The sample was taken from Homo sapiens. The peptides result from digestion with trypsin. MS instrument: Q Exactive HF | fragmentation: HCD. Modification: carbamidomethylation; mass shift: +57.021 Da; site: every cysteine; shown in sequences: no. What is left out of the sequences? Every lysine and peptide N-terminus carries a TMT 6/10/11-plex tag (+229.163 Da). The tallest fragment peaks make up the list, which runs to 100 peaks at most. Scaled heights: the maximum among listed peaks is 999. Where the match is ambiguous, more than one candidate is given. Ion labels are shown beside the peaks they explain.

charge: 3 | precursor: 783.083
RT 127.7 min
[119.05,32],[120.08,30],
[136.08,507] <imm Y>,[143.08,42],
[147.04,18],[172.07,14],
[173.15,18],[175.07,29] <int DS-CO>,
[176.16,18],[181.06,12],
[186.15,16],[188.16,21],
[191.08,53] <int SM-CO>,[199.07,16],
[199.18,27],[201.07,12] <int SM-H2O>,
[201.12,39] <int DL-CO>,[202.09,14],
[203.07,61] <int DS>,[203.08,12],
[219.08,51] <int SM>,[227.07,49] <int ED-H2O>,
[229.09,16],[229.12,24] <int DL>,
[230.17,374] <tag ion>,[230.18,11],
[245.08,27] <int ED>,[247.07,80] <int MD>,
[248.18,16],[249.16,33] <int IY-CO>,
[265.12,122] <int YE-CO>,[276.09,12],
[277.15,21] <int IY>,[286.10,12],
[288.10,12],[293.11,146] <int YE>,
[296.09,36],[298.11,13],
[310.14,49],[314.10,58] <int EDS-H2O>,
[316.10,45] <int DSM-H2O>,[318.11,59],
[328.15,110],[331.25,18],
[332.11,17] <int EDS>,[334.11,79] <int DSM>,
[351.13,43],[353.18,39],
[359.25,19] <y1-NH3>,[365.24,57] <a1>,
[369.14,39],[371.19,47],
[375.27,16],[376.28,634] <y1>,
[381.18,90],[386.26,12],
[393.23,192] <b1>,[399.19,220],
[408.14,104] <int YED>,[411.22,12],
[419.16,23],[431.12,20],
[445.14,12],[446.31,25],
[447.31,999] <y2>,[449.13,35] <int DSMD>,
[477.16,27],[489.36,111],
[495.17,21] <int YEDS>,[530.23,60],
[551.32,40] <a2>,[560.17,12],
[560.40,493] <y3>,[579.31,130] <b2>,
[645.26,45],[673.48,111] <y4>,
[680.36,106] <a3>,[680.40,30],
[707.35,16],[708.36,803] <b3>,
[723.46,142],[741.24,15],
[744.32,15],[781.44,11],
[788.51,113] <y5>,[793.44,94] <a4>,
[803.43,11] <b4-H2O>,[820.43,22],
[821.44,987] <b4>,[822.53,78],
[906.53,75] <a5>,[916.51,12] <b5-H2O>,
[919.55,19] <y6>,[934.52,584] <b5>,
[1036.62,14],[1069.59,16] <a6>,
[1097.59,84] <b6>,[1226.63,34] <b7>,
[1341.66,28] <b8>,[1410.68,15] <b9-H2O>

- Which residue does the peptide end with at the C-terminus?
  Lysine (K).

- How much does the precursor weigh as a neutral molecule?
  The expression (m/z − 1.00728) × 3 evaluates to 2346.227 Da.

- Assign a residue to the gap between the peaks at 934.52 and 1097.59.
  Spacing 163.07 -> tyrosine (Y), residue mass 163.06.

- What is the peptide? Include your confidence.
  YWELIYEDSMDLIAK, probability 99%